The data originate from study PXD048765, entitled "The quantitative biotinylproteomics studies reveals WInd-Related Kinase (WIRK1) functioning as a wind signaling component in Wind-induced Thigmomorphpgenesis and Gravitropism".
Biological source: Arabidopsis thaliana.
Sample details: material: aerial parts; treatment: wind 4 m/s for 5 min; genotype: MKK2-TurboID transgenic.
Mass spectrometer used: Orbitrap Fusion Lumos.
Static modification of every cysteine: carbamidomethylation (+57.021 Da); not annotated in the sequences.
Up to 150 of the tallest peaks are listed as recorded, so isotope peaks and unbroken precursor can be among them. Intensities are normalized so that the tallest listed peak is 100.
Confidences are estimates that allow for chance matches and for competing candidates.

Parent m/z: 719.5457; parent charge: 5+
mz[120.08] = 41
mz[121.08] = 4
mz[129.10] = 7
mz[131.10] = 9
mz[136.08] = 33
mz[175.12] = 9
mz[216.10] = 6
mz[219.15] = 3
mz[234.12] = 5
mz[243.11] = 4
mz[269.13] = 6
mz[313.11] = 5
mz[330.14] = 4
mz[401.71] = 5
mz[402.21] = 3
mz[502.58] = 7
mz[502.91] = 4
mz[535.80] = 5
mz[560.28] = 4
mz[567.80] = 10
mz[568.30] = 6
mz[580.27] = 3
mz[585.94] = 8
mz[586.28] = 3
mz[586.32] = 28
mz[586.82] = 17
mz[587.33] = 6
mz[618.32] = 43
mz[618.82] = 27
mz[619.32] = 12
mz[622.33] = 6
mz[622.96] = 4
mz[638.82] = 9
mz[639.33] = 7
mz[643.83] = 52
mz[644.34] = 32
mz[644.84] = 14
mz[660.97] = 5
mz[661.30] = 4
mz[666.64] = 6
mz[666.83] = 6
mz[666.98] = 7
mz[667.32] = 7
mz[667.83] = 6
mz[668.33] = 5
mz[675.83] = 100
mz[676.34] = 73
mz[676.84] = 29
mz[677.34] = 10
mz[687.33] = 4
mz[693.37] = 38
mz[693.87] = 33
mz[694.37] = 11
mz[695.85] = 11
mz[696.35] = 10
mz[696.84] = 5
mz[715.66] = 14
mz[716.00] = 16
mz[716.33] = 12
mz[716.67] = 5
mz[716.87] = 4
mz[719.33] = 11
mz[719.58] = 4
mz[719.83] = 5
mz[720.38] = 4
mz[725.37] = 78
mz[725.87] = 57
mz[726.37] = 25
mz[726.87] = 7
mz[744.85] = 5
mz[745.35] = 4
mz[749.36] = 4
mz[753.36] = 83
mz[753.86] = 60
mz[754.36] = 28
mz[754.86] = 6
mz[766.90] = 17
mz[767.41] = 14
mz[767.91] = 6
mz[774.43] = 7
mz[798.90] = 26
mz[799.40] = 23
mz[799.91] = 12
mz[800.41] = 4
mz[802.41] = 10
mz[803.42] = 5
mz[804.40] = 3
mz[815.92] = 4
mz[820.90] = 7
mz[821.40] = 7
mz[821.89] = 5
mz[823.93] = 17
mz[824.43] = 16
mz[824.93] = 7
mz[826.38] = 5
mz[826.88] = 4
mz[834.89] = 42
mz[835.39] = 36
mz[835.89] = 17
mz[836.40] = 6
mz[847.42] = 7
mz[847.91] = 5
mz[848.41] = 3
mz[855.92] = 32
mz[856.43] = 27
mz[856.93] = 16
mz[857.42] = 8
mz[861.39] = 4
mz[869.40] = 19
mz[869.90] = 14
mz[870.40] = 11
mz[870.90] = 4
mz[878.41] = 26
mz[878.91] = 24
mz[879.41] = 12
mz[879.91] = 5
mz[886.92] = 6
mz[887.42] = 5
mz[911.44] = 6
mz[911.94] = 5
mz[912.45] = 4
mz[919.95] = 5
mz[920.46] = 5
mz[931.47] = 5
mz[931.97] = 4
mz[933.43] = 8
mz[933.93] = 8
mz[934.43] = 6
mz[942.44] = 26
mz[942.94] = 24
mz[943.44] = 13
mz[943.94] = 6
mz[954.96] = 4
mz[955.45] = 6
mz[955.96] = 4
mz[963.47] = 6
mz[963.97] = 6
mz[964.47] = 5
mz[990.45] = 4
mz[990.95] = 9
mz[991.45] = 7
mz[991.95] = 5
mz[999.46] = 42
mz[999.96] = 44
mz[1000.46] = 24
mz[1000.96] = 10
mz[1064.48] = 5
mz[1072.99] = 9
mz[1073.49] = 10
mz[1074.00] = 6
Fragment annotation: 175.12: y1; 774.43: y6; 567.80: y9++; 618.32: y10++; 675.83: y11++; 725.37: y12++; 798.90: y13++; 855.92: y14++; 919.95: y15++; 963.47: y16++; 269.13: b4; 622.33: b8; 638.82: b14++; 695.85: b15++; 753.36: b16++; 502.58: b16+++; 834.89: b17++; 878.41: b18++; 585.94: b18+++; 942.44: b19++; 999.46: b20++; 666.64: b20+++; 1072.99: b21++; 715.66: b21+++; 535.80: y9-CH4SO++; 586.32: y10-CH4SO++; 643.83: y11-CH4SO++; 666.83: y11-H2O++; 667.32: y11-NH3++; 693.37: y12-CH4SO++; 766.90: y13-CH4SO++; 823.93: y14-CH4SO++; 847.42: y14-NH3++; 911.44: y15-NH3++; 931.47: y16-CH4SO++; 954.96: y16-NH3++; 687.33: b15-NH3++; 744.85: b16-NH3++; 826.38: b17-NH3++; 869.40: b18-H2O++; 933.43: b19-H2O++; 990.45: b20-H2O++; 990.95: b20-NH3++; 1064.48: b21-NH3++; 216.10: int(SQ); 243.11: int(QN); 330.14: int(SQN); 120.08: immonium F; 136.08: immonium Y; 121.08: immonium F isotope; 502.91: b16+++ isotope; 568.30: y9++ isotope; 586.28: b18+++ isotope; 586.82: y10-CH4SO++ isotope; 587.33: y10-CH4SO++ 2nd isotope; 618.82: y10++ isotope; 619.32: y10++ 2nd isotope; 639.33: b14++ isotope; 644.34: y11-CH4SO++ isotope; 644.84: y11-CH4SO++ 2nd isotope; 666.98: b20+++ isotope; 667.83: y11-NH3++ isotope; 668.33: y11-NH3++ 2nd isotope; 676.34: y11++ isotope; 676.84: y11++ 2nd isotope; 677.34: y11++ 3rd isotope; 693.87: y12-CH4SO++ isotope; 694.37: y12-CH4SO++ 2nd isotope; 696.35: b15++ isotope; 696.84: b15++ 2nd isotope; 716.00: b21+++ isotope; 716.33: b21+++ 2nd isotope; 716.67: b21+++ 3rd isotope; 725.87: y12++ isotope; 726.37: y12++ 2nd isotope; 726.87: y12++ 3rd isotope; 745.35: b16-NH3++ isotope; 753.86: b16++ isotope; 754.36: b16++ 2nd isotope; 754.86: b16++ 3rd isotope; 767.41: y13-CH4SO++ isotope; 767.91: y13-CH4SO++ 2nd isotope; 799.40: y13++ isotope; 799.91: y13++ 2nd isotope; 800.41: y13++ 3rd isotope; 824.43: y14-CH4SO++ isotope; 824.93: y14-CH4SO++ 2nd isotope; 826.88: b17-NH3++ isotope; 835.39: b17++ isotope; 835.89: b17++ 2nd isotope; 836.40: b17++ 3rd isotope; 847.91: y14-NH3++ isotope; 848.41: y14-NH3++ 2nd isotope; 856.43: y14++ isotope; 856.93: y14++ 2nd isotope; 857.42: y14++ 3rd isotope; 869.90: b18-H2O++ isotope; 870.40: b18-H2O++ 2nd isotope; 870.90: b18-H2O++ 3rd isotope; 878.91: b18++ isotope; 879.41: b18++ 2nd isotope; 879.91: b18++ 3rd isotope; 911.94: y15-NH3++ isotope; 912.45: y15-NH3++ 2nd isotope; 920.46: y15++ isotope; 931.97: y16-CH4SO++ isotope; 933.93: b19-H2O++ isotope; 934.43: b19-H2O++ 2nd isotope; 942.94: b19++ isotope; 943.44: b19++ 2nd isotope; 943.94: b19++ 3rd isotope; 955.45: y16-NH3++ isotope; 955.96: y16-NH3++ 2nd isotope; 963.97: y16++ isotope; 964.47: y16++ 2nd isotope; 991.45: b20-NH3++ isotope; 991.95: b20-NH3++ 2nd isotope; 999.96: b20++ isotope; 1000.46: b20++ 2nd isotope; 1000.96: b20++ 3rd isotope; 1073.49: b21++ isotope; 1074.00: b21++ 2nd isotope
Candidate sequences:
  GGGPPGKAPSRGEQNDYSQNFVDTGM(ox)RPQNFIR: 0.99
Modified residues: oxidation on M26
Chemical formula: C152H233N49O51S
Precursor error: +1.5 ppm
Species: Arabidopsis thaliana